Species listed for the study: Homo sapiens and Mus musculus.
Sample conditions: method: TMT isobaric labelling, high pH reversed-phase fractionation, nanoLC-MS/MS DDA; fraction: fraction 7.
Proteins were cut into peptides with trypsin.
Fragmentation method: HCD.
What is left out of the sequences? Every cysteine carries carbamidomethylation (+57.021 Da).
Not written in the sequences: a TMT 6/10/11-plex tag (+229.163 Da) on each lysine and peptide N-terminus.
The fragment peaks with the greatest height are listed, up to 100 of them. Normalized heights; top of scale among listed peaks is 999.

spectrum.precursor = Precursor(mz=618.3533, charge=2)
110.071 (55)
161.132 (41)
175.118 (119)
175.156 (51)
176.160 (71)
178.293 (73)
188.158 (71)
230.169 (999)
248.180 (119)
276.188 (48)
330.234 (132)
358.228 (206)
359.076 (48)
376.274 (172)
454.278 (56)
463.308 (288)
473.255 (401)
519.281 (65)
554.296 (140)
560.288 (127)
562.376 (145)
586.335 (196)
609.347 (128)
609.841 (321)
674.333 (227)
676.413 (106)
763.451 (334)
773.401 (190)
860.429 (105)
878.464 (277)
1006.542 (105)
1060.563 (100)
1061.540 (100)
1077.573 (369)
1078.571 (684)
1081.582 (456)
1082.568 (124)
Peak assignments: 376.274 (y1+ +K); 463.308 (y2+ +S); 562.376 (y3+ +V); 676.413 (y4+ +N); 763.451 (y5+ +S); 358.228 (b1+ +Q); 473.255 (b2+ +D); 560.288 (b3+ +S); 674.333 (b4+ +N); 773.401 (b5+ +V); 860.429 (b6+ +S); 330.234 (a1+); 609.347 (parent-H2O++); 609.841 (parent-NH3++); 230.169 (cleaved tag)
Sequences that fit:
- QDSNVSK (0.99)
Modified residues: only the fixed ones | Chemical formula: C46[13C]8H92N12[15N]2O18 | Error: -0.2 ppm | Intensity explained: 54% | Bond coverage: 6 of 6 | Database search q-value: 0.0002 | Organism: Mus musculus | Order taken from the database: none